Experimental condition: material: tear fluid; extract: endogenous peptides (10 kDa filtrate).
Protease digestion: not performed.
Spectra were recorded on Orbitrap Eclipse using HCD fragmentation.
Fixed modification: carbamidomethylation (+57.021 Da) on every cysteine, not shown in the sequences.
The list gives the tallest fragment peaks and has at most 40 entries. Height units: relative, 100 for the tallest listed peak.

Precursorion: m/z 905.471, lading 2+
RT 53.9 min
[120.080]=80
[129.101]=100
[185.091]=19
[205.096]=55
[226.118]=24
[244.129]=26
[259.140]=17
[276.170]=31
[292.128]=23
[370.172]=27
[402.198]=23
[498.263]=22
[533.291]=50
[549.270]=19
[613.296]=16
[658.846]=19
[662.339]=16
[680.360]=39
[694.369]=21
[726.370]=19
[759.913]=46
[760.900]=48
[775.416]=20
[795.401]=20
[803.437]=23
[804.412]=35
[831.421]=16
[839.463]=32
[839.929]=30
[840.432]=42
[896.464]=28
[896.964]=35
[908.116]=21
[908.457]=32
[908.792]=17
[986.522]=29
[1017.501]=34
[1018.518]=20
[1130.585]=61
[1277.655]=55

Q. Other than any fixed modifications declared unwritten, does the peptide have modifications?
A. No, nothing to report.

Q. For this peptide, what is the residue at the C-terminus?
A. Leucine or isoleucine, written L/I.

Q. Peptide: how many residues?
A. Length: 17 residues.

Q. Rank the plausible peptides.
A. FGSPSGQKDLLFKDSAI, probability 99%

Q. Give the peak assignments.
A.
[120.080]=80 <imm. F>
[129.101]=100 <?>
[185.091]=19 <internal SP>
[205.096]=55 <b2>
[226.118]=24 <?>
[244.129]=26 <internal KD>
[259.140]=17 <?>
[276.170]=31 <internal FK>
[292.128]=23 <b3>
[370.172]=27 <internal PSGQ>
[402.198]=23 <internal KDSA>
[498.263]=22 <?>
[533.291]=50 <y5>
[549.270]=19 <?>
[613.296]=16 <internal PSGQKD>
[658.846]=19 <?>
[662.339]=16 <y6-H2O>
[680.360]=39 <y6>
[694.369]=21 <b13-H2O 2+>
[726.370]=19 <?>
[759.913]=46 <y14 2+>
[760.900]=48 <b14 2+>
[775.416]=20 <?>
[795.401]=20 <b15-H2O 2+>
[803.437]=23 <y15 2+>
[804.412]=35 <b15 2+>
[831.421]=16 <b16-NH3 2+>
[839.463]=32 <?>
[839.929]=30 <b16 2+>
[840.432]=42 <b16 2+ isotope>
[896.464]=28 <precursor-H2O 2+>
[896.964]=35 <precursor-NH3 2+>
[908.116]=21 <?>
[908.457]=32 <?>
[908.792]=17 <?>
[986.522]=29 <?>
[1017.501]=34 <b10>
[1018.518]=20 <?>
[1130.585]=61 <b11>
[1277.655]=55 <b12>

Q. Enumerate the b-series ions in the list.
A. b2, b3, b10, b11, b12, b14, b15 and b16.